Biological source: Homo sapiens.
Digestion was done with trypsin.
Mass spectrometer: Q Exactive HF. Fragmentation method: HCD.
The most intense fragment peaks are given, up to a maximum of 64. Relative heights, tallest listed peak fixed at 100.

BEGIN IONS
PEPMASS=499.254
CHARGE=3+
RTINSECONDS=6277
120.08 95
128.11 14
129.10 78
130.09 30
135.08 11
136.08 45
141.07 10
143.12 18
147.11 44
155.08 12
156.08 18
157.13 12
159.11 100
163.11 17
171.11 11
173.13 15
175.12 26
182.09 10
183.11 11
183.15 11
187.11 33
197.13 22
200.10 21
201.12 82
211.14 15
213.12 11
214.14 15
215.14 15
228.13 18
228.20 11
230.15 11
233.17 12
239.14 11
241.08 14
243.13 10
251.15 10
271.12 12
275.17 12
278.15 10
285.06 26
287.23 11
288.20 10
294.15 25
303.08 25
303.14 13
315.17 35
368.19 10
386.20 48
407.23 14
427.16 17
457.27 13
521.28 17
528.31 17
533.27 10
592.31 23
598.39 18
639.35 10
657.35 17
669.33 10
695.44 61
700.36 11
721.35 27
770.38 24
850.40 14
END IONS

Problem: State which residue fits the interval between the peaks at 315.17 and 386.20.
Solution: The residue mass of alanine (A) is 71.04, which matches the gap of 71.03.

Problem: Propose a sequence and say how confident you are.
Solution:
- SVQAFLEEANLM(+15.99)K - 0.99

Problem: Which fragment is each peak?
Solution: F immonium at 120.08, y1-H2O+ at 129.10, y1-NH3+ at 130.09, y1+ at 147.11, a2+ at 159.11, b2+ at 187.11, y2-CH4SO+ at 230.15, y2+ at 294.15, b3+ at 315.17, b4-H2O+ at 368.19, b4+ at 386.20, y3+ at 407.23, y4-CH4SO+ at 457.27, y4+ at 521.28, y5-CH4SO+ at 528.31, b5+ at 533.27, y5+ at 592.31, y6-CH4SO+ at 657.35, y6+ at 721.35, y7+ at 850.40

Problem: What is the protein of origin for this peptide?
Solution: Tyrosine-protein kinase Lyn (LYN, P07948), residues 283 to 295.

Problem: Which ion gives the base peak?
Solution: The signal at m/z 159.11 corresponds to a2+, namely the first 2 residues (SV), charge 1+, minus CO.

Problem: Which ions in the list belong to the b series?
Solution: b2, b3, b4 and b5.

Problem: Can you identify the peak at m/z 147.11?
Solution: mz=147.11; ion=y1+; description=the last residue (K), charge 1+